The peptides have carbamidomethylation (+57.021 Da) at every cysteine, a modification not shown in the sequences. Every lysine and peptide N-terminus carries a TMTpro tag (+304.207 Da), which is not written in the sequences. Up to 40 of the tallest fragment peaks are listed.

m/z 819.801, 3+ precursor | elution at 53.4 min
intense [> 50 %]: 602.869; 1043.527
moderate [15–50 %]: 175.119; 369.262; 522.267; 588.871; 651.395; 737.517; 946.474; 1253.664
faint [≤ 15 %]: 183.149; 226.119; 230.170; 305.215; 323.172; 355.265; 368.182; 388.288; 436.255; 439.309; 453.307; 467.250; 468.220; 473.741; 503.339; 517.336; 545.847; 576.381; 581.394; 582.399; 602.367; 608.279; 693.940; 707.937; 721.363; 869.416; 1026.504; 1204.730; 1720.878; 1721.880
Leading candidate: KPAQGNPLPPQIFNGDR
Assignment confidence: very strong
Mods: only the fixed ones
Share of listed intensity explained: 78%
Cleavages seen: 11 of 16
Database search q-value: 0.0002
Source protein: SH3 domain binding glutamate-rich protein like 2 (Sh3bgrl2, A0ABK0LV52)
Protein positions: 58-74
Precursor neutral mass: 2456.381 Da
Residues the ladder does not order: P2-A3, P10-Q11, F13-D16
Explained peaks:
175.119 → y1
608.279 → y5
721.363 → y6
946.474 → y8
473.741 → y8(2+)
1043.527 → y9
522.267 → y9(2+)
1253.664 → y11
1720.878 → y16
737.517 → b1
369.262 → b1(2+)
453.307 → b3(2+)
517.336 → b4(2+)
545.847 → b5(2+)
1204.730 → b6
602.869 → b6(2+)
651.395 → b7(2+)
707.937 → b8(2+)
1026.504 → y9-17
226.119 → int. PQ
323.172 → int. PPQ
436.255 → int. LPPQ
468.220 → int. PAQGN
305.215 → tag ion
1721.880 → y16 isotope

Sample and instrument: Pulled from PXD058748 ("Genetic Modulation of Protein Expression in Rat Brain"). organism=Rattus norvegicus. The protease here was trypsin. Fragment spectra were generated by HCD and measured on Orbitrap Fusion.